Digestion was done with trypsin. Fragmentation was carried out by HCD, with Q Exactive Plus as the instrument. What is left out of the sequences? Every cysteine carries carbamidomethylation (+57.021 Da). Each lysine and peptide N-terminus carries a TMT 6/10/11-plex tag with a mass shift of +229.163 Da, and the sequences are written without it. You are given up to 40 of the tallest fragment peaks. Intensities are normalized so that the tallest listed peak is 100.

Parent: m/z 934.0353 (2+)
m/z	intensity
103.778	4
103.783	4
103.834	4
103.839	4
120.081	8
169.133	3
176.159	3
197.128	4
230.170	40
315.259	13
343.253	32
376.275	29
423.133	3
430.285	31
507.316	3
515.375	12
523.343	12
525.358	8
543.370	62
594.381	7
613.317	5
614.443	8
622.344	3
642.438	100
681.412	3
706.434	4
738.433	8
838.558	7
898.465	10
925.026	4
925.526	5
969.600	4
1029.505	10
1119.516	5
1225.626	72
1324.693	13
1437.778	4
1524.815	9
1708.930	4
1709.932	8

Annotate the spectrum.
376.28: y1
523.34: y2
594.38: y3
681.41: y4
738.43: y5
898.47: y6
1029.51: y7
1225.63: y9
613.32: y9++
1324.69: y10
1437.78: y11
1524.82: y12
343.25: b1
430.29: b2
543.37: b3
642.44: b4
838.56: b6
969.60: b7
525.36: b3-H2O
315.26: a1
515.38: a3
614.44: a4
925.03: prec-H2O++
925.53: prec-NH3++
169.13: internal VP-CO
197.13: internal VP
120.08: immonium F
230.17: tag ion

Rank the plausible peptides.
LSIVPVMCGSAFK (secure, 99%)

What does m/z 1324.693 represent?
The peak at m/z 1324.693 is assigned to y10, which represents the last 10 residues (VPVMCGSAFK), charge 1+.

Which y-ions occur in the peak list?
y1, y2, y3, y4, y5, y6, y7, y9, y10, y11 and y12.

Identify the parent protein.
Elongation factor G (fusA, A0A6P1ZH09), residues 252 to 264.